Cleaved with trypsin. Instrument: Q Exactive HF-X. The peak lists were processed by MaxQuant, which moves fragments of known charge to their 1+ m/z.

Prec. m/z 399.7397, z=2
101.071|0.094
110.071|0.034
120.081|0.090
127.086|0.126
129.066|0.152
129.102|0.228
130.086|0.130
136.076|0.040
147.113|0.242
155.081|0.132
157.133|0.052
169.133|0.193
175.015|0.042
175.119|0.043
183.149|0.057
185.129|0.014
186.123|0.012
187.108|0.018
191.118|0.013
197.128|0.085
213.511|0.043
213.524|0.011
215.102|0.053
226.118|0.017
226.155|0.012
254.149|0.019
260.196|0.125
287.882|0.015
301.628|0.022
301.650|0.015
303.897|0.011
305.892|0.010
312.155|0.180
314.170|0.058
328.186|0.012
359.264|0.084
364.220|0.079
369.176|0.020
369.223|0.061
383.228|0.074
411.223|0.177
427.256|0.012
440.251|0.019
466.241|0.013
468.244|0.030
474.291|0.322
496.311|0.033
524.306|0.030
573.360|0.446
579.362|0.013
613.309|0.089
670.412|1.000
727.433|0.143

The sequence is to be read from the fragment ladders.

In neutral form, the 2+ precursor at m/z 399.7397 has a mass of 797.465 Da.

Take water plus a proton (19.018) as the start and read the y series from the C-terminus:
y1 147.113: +128.095 = K
y2 260.196: +113.083 = L/I
y3 359.264: +99.068 = V
y4 474.291: +115.027 = D
y5 573.360: +99.069 = V
y6 670.412: +97.052 = P
y7 727.433: +57.021 = G
Going from the last y ion to the whole peptide (MH+): 71.04 = A

The b-ion series, read from the N-terminus, with a start of 1.007 (one proton):
b? 129.066: +128.059 = a gap, perhaps Q, or A + G
b? 226.118: +97.052 = P

We match the spectrum to AGPVDVLK, calculated mass 797.465 Da. The steps do not tell L from I, so the letters chosen there are not shown by the ladders.

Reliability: almost certain
Marked peaks:
* 670.412 = y6
* 573.360 = y5
* 474.291 = y4
* 147.113 = y1
* 129.102 = y1-H2O
* 169.133 = int(PV-CO)
* 312.155 = int(PVD)
* 411.223 = int(PVDV)
* 129.066 = b2
* 727.433 = y7
* 155.081 = int(GP)
* 130.086 = y1-NH3
* 127.086 = int(GP-CO)
* 260.196 = y2
* 101.071 = a2
* 197.128 = int(PV)
* 359.264 = y3
* 364.220 = y7 2+
* 314.170 = int(VDV)
* 215.102 = int(VD)
* 524.306 = int(PVDVL)
* 369.176 = int(GPVD)
* 254.149 = int(GPV)
* 187.108 = int(VD-CO)
* 226.118 = b3
* 427.256 = int(VDVL)
* 328.186 = int(DVL)